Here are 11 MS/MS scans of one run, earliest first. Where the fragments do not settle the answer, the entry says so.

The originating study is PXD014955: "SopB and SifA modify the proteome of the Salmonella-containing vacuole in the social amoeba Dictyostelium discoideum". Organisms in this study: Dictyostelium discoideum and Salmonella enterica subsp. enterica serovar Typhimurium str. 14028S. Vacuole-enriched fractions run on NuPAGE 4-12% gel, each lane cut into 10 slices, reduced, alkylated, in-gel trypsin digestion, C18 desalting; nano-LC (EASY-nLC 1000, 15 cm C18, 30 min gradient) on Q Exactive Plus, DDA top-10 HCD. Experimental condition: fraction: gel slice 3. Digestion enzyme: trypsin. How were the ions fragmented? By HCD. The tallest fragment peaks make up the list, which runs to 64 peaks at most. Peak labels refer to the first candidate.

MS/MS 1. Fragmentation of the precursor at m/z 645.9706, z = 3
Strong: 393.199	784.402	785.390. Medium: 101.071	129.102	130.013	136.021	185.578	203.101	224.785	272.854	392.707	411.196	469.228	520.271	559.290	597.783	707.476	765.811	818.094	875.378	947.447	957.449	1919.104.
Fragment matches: 559.290 y4 | 785.390 y6 +PQ[Deamidated] | 393.199 y6^2 | 411.196 b4 | 101.071 immonium Q
Best candidate: GPQQQGQQQGNPQ[Deamidated]QQQR (20%); or GPQQQGQQQGN[Deamidated]PQQQQR (15%); or GPQQQGQQ[Deamidated]QGNPQQQQR (5%); or GPQQQGQQQ[Deamidated]GNPQQQQR (5%)

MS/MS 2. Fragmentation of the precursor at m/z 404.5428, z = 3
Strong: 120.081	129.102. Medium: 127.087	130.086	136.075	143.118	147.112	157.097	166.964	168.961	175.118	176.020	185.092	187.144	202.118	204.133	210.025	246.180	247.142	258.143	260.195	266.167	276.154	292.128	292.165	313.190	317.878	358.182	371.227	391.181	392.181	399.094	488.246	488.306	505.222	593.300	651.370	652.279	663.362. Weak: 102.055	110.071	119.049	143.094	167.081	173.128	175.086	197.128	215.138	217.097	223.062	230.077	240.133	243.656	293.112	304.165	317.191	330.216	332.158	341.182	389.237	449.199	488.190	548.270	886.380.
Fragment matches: 147.112 y1 +K | 276.154 y2 +E | 391.181 y3 +D | 505.222 y4 +N | 886.380 y7 +SFF | 129.102 y1-18 | 130.086 y1-17 | 258.143 y2-18 | 488.190 y4-17 | 332.158 int PSF | 102.055 immonium E | 120.081 immonium F
Best candidate: VKPSFFNDEK picked at isotope +1 (99%)
Intensity explained: 46%

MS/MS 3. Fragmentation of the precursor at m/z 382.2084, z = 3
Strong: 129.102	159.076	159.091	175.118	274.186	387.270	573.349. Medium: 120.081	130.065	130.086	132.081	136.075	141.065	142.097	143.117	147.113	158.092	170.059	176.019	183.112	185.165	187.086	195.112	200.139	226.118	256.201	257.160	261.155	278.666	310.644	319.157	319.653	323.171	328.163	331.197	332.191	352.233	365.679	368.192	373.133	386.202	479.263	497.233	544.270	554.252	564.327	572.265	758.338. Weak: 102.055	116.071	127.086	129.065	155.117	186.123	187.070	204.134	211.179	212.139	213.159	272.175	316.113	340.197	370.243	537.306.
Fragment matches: 175.118 y1 +R | 274.186 y2 +V | 387.270 y3 +L | 573.349 y4 +W | 200.139 b2 +KA | 257.160 b3 +G | 386.202 b4 +E | 572.265 b5 +E[Carbamidomethyl] | 758.338 b6 +W | 158.092 y1-17 | 370.243 y3-17 | 278.666 y4-17^2 | 183.112 b2-17 | 120.081 b3-18^2 | 368.192 b4-18 | 554.252 b5-18 | 544.270 a5 | 129.065 int AG | 159.076 int GE-28 | 185.165 int LV-28 | 187.070 int GE | 213.159 int LV | 316.113 int EE[Carbamidomethyl] | 373.133 int GEE[Carbamidomethyl] | 102.055 immonium E | 159.091 immonium W
Best candidate: KAGEE[Carbamidomethyl]WLVR (75%)

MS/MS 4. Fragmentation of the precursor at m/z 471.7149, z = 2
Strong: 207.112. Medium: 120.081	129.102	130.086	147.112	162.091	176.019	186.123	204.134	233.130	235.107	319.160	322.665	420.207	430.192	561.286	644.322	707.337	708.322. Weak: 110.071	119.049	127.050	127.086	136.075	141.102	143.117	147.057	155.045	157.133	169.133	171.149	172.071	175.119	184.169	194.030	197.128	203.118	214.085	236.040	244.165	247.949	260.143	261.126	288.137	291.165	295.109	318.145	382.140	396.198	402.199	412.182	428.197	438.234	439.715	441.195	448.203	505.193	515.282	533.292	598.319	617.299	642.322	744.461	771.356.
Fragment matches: 147.112 y1 +K | 204.134 y2 +G | 319.160 y3 +D | 448.203 y4 +T[Formyl] | 561.286 y5 +I | 708.322 y6 +M[Oxidation] | 428.197 y7^2 +F | 235.107 b2 +SF | 382.140 b3 +M[Oxidation] | 129.102 y1-18 | 130.086 y1-17 | 186.123 y2-18 | 430.192 y4-18 | 644.322 y6-64 | 396.198 y7-64^2 | 318.145 b3-64 | 207.112 a2 | 439.715 parent-64^2 | 233.130 int M[Oxidation]I-28 | 261.126 int M[Oxidation]I | 295.109 int FM[Oxidation] | 505.193 int M[Oxidation]IT[Formyl]D | 120.081 immonium F
Best candidate: SFM[Oxidation]IT[Formyl]DGK (80%)

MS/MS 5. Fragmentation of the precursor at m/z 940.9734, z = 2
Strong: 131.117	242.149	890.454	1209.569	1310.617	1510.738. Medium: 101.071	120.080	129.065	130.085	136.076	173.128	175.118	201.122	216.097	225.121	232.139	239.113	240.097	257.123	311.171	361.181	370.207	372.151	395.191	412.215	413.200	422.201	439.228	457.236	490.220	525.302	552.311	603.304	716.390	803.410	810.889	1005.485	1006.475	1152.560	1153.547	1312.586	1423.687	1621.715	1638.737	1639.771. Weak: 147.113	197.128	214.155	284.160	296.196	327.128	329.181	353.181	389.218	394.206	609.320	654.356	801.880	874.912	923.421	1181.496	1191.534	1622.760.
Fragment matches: 175.118 y1 +R | 232.139 y2 +G | 361.181 y3 +E | 490.220 y4 +E | 603.304 y5 +L | 716.390 y6 +L | 890.454 y8 +SS | 1005.485 y9 +D | 1209.569 y11 +GF | 1310.617 y12 +T | 1423.687 y13 +L | 1510.738 y14 +S | 242.149 b2 +LQ | 370.207 b3 +Q | 457.236 b4 +S | 810.889 y15-18^2 | 225.121 b2-17 | 353.181 b3-17 | 439.228 b4-18 | 552.311 b5-18 | 214.155 a2 | 173.128 int SL-28 | 201.122 int SL | 216.097 int QS | 257.123 int QQ | 311.171 int QSL-18 | 329.181 int QSL | 101.071 immonium Q | 120.080 immonium F
Best candidate: LQQSLTGFDSSLLEEGR picked at isotope +1 (99%)
Intensity explained: 74%

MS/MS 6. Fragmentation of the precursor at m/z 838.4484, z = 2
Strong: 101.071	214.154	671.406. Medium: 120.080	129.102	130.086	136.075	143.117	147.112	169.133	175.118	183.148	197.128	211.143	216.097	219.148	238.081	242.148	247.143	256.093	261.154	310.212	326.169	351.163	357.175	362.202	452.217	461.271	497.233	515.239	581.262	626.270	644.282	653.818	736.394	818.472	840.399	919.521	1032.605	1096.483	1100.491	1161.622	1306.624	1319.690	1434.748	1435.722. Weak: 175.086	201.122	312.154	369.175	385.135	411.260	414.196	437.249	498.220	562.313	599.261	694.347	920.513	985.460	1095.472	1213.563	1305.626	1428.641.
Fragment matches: 147.112 y1 +K | 261.154 y2 +N | 362.202 y3 +T | 461.271 y4 +V | 671.406 y6 +PL | 818.472 y7 +F | 919.521 y8 +T | 1032.605 y9 +L | 1434.748 y13 | 242.148 b2 +[Carbamidomethyl]-AL | 357.175 b3 +D | 414.196 b4 +G | 515.239 b5 +T | 644.282 b6 +E | 129.102 y1-18 | 130.086 y1-17 | 497.233 b5-18 | 626.270 b6-18 | 840.399 b8-18 | 101.071 a1 | 214.154 a2 | 183.148 int PL-28 | 201.122 int VT | 211.143 int PL | 216.097 int TN | 310.212 int PLV | 411.260 int PLVT | 120.080 immonium F
Best candidate: [Carbamidomethyl]-ALDGTELTFPLVTNK (70%)

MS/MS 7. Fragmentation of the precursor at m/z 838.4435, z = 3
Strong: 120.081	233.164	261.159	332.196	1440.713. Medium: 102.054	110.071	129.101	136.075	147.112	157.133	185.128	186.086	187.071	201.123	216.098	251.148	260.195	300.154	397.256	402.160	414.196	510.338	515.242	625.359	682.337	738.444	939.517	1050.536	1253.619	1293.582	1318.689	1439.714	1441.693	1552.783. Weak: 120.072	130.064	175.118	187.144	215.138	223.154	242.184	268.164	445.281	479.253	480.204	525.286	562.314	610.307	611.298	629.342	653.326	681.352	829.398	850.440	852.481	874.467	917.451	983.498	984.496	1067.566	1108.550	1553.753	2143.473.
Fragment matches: 147.112 y1 +K | 260.195 y2 +I | 397.256 y3 +H | 510.338 y4 +I | 625.359 y5 +D | 738.444 y6 +L | 852.481 y7 +N | 939.517 y8 +S | 1067.566 y9 +Q | 1439.714 y13 | 1552.783 y14 +L | 983.498 y18^2 | 261.159 b2 +FL | 332.196 b3 +A | 445.281 b4 +L | 129.101 y1-18 | 242.184 y2-18 | 525.286 y9-18^2 | 829.398 b8-17 | 233.164 a2 | 157.133 int LA-28 | 185.128 int LA | 186.086 int NA | 187.071 int AD | 187.144 int LT-28 | 215.138 int LT | 216.098 int TN | 223.154 int IH-28 | 251.148 int IH | 300.154 int ADL | 402.160 int TNAD | 414.196 int NADL | 102.054 immonium E | 110.071 immonium H | 120.081 immonium F | 1440.713 y13 M+1
Best candidate: FLALTNADLLGEGEQSNLDIHIK picked at isotope +2 (99%)
Intensity explained: 78%

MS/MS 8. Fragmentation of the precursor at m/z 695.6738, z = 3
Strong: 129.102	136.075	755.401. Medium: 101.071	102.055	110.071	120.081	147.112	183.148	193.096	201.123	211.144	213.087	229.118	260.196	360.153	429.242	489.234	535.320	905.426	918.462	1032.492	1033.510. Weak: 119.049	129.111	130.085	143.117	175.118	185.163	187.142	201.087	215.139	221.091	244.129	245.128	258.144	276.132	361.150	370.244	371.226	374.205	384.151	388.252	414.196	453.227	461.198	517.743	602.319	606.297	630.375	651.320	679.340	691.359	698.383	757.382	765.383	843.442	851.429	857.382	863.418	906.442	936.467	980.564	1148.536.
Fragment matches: 147.112 y1 +K | 260.196 y2 +L | 388.252 y3 +Q | 535.320 y4 +F | 698.383 y5 +Y | 755.401 y6 +G | 918.462 y7 +Y | 1032.492 y9 +GG | 211.144 b2 +LP | 602.319 b5 +IYD | 765.383 b6 +Y | 129.102 y1-18 | 130.085 y1-17 | 370.244 y3-18 | 371.226 y3-17 | 651.320 y12-18^2 | 905.426 b8-18 | 1148.536 b11-18 | 183.148 a2 | 193.096 int YG-28 | 221.091 int YG | 276.132 int FQ | 374.205 int PIY | 384.151 int YGY | 489.234 int PIYD | 101.071 immonium Q | 102.055 immonium E | 120.081 immonium F | 136.075 immonium Y
Best candidate: LPIYDYGTEGGYGYFQLK picked at isotope +1 (99%)
Intensity explained: 71%

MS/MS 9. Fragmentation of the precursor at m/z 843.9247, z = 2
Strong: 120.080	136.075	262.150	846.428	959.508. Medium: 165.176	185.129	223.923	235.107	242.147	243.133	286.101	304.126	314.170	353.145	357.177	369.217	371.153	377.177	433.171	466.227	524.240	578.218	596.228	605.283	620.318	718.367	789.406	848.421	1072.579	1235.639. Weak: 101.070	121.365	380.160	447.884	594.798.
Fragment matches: 262.150 y2 +SR | 377.177 y3 +D | 605.283 y5 +ID | 718.367 y6 +I | 789.406 y7 +A | 846.428 y8 +G | 959.508 y9 +I | 1072.579 y10 +L | 1235.639 y11 +Y | 286.101 b3-18 | 433.171 b4-18 | 596.228 b5-18 | 185.129 int AI | 235.107 int SF | 242.147 int IGA | 120.080 immonium F | 136.075 immonium Y
Best candidate: ESSFYLIGAIIDDSR picked at isotope +1 (99%)
Intensity explained: 77%

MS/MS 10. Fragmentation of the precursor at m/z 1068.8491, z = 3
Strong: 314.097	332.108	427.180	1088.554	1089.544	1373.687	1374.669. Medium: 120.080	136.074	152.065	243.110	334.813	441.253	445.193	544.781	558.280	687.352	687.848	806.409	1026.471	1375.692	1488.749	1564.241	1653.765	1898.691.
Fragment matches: 1088.554 y9 | 544.781 y9^2 | 1373.687 y12 +PST | 687.352 y12^2 | 332.108 b3 +DDT | 445.193 b4 +L | 558.280 b5 +I | 314.097 b3-18 | 427.180 b4-18 | 243.110 int NQ | 120.080 immonium F | 136.074 immonium Y | 687.848 y12^2 M+1
Best candidate: DDTLINQETNFYFINPSTPANYFHALR picked at isotope +3 (55%)

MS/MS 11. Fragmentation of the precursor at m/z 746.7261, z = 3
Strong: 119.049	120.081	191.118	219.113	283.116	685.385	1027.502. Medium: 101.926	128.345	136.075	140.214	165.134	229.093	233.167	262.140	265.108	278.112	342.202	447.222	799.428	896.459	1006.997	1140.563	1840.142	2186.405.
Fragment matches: 262.140 y2 +DK | 685.385 y6 | 799.428 y7 +N | 1027.502 y9 +NN | 219.113 b2 +AF | 447.222 b4 +LD | 191.118 a2 | 229.093 int NN | 278.112 int YN | 342.202 int LDI | 120.081 immonium F | 136.075 immonium Y
Best candidate: AFLDIFYNLLNNNPNLVDK picked at isotope +1 (90%)
Intensity explained: 57%